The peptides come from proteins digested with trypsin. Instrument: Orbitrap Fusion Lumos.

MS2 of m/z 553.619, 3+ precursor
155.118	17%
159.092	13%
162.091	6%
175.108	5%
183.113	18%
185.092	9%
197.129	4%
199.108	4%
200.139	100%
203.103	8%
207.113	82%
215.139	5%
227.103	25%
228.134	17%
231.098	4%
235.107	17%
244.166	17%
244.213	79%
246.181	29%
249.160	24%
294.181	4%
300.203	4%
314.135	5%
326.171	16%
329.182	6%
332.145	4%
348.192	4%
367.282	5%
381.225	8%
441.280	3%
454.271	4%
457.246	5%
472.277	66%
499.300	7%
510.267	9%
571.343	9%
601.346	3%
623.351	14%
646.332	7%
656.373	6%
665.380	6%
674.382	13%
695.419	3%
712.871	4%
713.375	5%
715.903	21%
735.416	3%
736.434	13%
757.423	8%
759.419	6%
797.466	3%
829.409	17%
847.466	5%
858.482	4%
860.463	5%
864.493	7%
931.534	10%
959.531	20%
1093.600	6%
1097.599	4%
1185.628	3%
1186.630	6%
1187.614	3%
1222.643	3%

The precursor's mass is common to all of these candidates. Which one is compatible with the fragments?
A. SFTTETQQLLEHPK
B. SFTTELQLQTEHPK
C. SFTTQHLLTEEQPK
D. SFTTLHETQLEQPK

A = SFTTETQQLLEHPK. The b and y ions that match come to 10 for A, 7 for B, 4 for C and 4 for D.

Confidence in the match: firm
Peak assignments: 207.11 -> a2, 235.11 -> b2, 244.17 -> y2, 314.14 -> internal TTE-H2O, 332.15 -> internal TTE, 381.23 -> y3, 510.27 -> y4, 623.35 -> y5, 712.87 -> y12(2+), 713.38 -> y12(2+) 13C, 736.43 -> y6, 847.47 -> y7-NH3, 864.49 -> y7, 1093.60 -> y9, 1222.64 -> y10